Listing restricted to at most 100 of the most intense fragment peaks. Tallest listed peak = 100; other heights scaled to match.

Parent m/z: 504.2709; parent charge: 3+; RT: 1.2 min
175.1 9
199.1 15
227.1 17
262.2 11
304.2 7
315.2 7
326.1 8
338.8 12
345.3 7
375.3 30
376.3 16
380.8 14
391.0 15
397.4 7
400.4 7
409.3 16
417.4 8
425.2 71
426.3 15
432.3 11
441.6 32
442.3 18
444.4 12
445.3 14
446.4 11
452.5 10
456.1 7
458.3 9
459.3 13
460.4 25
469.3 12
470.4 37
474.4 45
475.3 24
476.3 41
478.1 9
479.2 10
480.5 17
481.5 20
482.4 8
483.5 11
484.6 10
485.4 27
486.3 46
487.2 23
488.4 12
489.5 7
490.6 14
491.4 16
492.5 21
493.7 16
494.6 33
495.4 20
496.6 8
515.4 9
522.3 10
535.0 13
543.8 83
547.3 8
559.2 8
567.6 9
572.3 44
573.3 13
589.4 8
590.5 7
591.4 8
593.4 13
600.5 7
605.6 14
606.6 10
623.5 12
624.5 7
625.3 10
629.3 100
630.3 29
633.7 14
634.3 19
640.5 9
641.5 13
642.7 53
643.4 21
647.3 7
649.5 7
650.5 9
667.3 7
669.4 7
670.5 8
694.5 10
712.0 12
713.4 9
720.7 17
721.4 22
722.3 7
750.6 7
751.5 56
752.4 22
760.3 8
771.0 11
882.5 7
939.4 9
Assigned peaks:
629.3 → y5
543.8 → y10^2+ or b11^2+
425.2 → y3
751.5 → b8
642.7 → y12^2+
572.3 → y4
470.4 → b10^2+
441.6 → b9^2+
630.3 → y5 isotope
752.4 → b8 isotope
227.1 → b2
409.3 → y7^2+
426.3 → y3 isotope
573.3 → y4 isotope
593.4 → y11^2+
623.5 → b6
262.2 → y2
694.5 → b7
522.3 → b5
939.4 → b10
175.1 → y1
760.3 → y6
315.2 → y5^2+
400.4 → y7-H2O^2+
397.4 → a4
882.5 → b9
Call: LIVVPTAGMGFYSR, secure
Calculated mass: 1509.8014 Da; Precursor error: -6.9 ppm; Bond coverage: 11 of 13; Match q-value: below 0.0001; Precursor neutral mass: 1509.791 Da

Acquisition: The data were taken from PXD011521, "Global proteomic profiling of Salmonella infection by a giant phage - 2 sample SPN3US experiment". Cells pelleted and boiled in SDS buffer; SDS-PAGE with six gel slices per lane; TCEP reduction, iodoacetamide alkylation, trypsin digestion; label-free HPLC-ESI-MS/MS on an LTQ Orbitrap Velos Pro. Digestion: trypsin. Spectra from LTQ Orbitrap Velos. The fragment scans are low resolution (about ±0.5 m/z).